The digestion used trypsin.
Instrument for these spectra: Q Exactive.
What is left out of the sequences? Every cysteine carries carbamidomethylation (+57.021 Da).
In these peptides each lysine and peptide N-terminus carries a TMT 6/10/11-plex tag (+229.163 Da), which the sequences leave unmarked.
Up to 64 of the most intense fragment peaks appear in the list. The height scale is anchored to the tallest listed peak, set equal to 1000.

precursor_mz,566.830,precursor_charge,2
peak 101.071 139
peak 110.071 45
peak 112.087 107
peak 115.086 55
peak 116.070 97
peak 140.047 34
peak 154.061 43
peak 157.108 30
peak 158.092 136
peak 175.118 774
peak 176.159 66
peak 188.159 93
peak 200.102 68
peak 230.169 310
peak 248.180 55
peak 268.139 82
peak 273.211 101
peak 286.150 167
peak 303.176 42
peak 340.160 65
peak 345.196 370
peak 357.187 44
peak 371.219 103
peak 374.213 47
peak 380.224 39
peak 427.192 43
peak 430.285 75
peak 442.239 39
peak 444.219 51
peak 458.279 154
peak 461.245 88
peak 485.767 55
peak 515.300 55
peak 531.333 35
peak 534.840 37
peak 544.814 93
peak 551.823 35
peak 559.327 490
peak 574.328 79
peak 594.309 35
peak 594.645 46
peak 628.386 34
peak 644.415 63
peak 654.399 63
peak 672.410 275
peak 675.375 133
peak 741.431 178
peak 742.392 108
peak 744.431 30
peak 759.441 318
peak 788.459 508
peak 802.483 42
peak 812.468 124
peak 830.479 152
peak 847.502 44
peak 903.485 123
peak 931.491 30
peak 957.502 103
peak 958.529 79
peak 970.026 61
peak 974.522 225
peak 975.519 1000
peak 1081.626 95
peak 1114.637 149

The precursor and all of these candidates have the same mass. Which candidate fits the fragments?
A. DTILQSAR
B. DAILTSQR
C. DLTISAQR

C
Matched ions (b and y): 8 for A, 6 for B and 14 for C.

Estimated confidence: confident, 99%
Assigned peaks: Q immonium (101.071) | R-17 immonium (112.087) | y1-18 (157.108) | y1-17 (158.092) | y1 (175.118) | AQ internal (200.102) | cleaved tag (230.169) | y2-17 (286.150) | y2 (303.176) | b1 (345.196) | y3-17 (357.187) | y3 (374.213) | a2 (430.285) | y4-17 (444.219) | b2 (458.279) | y4 (461.245) | a3 (531.333) | b3 (559.327) | y5 (574.328) | a4 (644.415) | b4-18 (654.399) | b4 (672.410) | y6 (675.375) | b5-18 (741.431) | b5 (759.441) | y7 (788.459) | a6 (802.483) | b6-18 (812.468) | b6 (830.479) | b7 (958.529)